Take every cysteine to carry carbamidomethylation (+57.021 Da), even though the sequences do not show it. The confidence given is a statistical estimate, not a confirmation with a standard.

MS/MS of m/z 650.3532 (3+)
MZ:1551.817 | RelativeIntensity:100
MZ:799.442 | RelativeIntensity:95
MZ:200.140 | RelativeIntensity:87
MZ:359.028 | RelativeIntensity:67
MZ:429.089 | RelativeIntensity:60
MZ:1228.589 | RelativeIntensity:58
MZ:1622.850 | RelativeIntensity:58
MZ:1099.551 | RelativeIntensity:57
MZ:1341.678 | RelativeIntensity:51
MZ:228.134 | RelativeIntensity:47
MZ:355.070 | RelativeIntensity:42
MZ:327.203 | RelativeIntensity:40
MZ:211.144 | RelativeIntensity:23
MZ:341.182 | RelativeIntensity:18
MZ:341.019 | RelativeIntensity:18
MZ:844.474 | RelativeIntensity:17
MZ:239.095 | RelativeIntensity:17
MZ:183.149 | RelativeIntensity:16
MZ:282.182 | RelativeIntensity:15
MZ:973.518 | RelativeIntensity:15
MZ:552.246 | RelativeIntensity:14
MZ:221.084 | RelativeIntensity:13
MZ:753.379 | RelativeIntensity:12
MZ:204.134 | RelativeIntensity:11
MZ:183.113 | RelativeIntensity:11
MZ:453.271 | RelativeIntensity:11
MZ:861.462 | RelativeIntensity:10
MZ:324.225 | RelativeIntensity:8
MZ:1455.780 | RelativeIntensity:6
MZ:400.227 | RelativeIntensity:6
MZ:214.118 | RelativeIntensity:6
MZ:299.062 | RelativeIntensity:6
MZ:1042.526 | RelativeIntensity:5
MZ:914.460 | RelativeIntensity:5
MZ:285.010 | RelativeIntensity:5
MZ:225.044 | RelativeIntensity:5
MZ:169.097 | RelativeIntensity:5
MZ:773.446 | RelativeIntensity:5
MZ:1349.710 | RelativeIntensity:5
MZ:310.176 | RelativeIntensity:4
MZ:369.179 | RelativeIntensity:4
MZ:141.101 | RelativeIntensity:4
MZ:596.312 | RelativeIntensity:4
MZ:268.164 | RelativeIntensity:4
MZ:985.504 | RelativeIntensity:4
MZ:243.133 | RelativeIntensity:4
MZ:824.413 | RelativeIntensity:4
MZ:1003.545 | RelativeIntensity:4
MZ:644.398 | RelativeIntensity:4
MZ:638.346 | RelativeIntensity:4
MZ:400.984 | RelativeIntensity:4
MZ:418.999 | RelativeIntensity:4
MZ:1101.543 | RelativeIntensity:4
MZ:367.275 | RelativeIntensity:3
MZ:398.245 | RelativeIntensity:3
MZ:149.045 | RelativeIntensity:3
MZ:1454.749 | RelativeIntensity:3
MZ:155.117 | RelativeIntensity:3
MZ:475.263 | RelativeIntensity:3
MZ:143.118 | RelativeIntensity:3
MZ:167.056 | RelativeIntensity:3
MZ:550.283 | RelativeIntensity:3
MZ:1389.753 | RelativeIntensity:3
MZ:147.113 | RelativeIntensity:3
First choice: NLVAPLIEGGADPNIRN(+0.98)GK - 98%
Modified residues: deamidation on N17; Calculated monoisotopic mass: 1948.0378 Da; Share of listed intensity explained: 65%
Peak labels: 1551.817 = y15+; 799.442 = y7+; 200.140 = a2+; 1228.589 = y12+; 1622.850 = y16+; 1099.551 = y11+; 1341.678 = y13+; 228.134 = b2+; 327.203 = b3+; 211.144 = internal PL; 183.149 = internal PL-CO; 282.182 = internal APL; 204.134 = y2+; 453.271 = internal PLIE; 861.462 = y17++; 400.227 = y7++; 1042.526 = y10+; 914.460 = y8+; 169.097 = internal AP; 310.176 = b3-NH3+; 141.101 = internal AP-CO; 596.312 = internal PNIRN(+0.98); 268.164 = internal VAP; 985.504 = y9+; 243.133 = internal IE; 398.245 = b4+; 1454.749 = y14+; 475.263 = y4+; 550.283 = y11++; 147.113 = y1+

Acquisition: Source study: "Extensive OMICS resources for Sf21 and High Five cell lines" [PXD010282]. Organisms in this study: Spodoptera frugiperda and Trichoplusia ni. Conditions of this sample: strain: High Five; material: cells; extract: tryptic peptides, high pH reversed-phase prefractionated; method: MaxQuant Andromeda peak list, HCD FTMS. Protein cleavage by trypsin. Charge deconvolution was applied to those fragments whose charge was readable.